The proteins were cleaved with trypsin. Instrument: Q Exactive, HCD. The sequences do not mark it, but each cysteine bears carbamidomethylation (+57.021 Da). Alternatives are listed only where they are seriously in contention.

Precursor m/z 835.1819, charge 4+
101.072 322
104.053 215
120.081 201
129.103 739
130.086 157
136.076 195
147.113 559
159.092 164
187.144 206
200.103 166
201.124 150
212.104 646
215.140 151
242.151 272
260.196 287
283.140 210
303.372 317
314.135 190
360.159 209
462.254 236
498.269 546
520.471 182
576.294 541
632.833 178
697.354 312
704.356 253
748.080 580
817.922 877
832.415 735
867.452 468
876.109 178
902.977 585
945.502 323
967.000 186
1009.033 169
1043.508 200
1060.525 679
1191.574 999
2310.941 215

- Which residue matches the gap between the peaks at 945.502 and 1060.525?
  The peaks are 115.023 apart, matching aspartate (D) with residue mass 115.027.

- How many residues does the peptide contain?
  Residues: 31.

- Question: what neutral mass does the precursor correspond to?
  3336.698 Da, the result of (m/z minus 1.00728) times 4.

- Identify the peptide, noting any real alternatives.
  - KGPGSAPDKPTDLELQVAQTLMDLQQNSDLK (0.99)

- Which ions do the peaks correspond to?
  y1 at 147.113, y2 at 260.196, y4 at 462.254, y5 at 576.294, y6 at 704.356, y7 at 832.415, y8 at 945.502, y9 at 1060.525, y10 at 1191.574, b6 at 498.269, b13++ at 632.833, b14++ at 697.354, b16++ at 817.922, b17++ at 867.452, b18++ at 902.977, b19++ at 967.000, y1-H2O at 129.103, y1-NH3 at 130.086, y9-NH3 at 1043.508, b20-NH3++ at 1009.033, internal TL-CO at 187.144, internal AQ at 200.103, internal GPG at 212.104, internal TL at 215.140, internal LQ at 242.151, internal PTD at 314.135, internal LMD at 360.159, Imm-Q at 101.072, Imm-M at 104.053

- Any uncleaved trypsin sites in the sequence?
  The number of missed sites is 1: after K1.